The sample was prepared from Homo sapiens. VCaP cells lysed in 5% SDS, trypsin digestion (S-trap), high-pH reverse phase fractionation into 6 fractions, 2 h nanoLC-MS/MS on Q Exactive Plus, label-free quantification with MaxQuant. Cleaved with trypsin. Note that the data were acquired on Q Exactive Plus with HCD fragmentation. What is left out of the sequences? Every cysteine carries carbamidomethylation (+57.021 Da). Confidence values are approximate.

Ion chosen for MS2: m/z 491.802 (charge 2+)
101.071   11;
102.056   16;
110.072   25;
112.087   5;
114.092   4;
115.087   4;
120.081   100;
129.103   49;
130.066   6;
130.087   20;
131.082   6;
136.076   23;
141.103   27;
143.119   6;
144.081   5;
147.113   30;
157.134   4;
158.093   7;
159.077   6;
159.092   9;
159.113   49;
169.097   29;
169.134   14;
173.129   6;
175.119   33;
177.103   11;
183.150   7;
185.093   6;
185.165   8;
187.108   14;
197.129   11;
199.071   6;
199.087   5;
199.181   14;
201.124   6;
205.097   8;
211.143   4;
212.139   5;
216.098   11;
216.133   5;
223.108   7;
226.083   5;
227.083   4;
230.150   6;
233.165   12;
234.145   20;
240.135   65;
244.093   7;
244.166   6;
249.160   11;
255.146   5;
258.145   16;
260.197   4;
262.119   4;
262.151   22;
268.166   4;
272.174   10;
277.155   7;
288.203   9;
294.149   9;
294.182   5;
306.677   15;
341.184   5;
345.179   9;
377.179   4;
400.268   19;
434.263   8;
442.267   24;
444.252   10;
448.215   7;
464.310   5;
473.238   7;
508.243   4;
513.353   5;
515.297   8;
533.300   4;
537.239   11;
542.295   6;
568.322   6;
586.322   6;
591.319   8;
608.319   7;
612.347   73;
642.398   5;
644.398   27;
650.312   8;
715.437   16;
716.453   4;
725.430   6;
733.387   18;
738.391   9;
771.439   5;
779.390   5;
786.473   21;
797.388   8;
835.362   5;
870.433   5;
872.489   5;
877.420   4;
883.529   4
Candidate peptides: {"VPAAPITVSK": "99%"}
Mods: none
Elemental formula: C45H79N11O13
Monoisotopic mass: 981.5859 Da
Matched intensity: 20%
Cleavages seen: 7 of 9
Protein's organism: Homo sapiens
Assignments:
- 147.113: y(1)
- 234.145: y(2)
- 434.263: y(4)
- 644.398: y(6)
- 715.437: y(7)
- 786.473: y(8)
- 883.529: y(9)
- 442.267: y(9)^2
- 197.129: b(2)
- 268.166: b(3)
- 129.103: y(1)-H2O
- 130.087: y(1)-NH3
- 216.133: y(2)-H2O
- 169.134: a(2)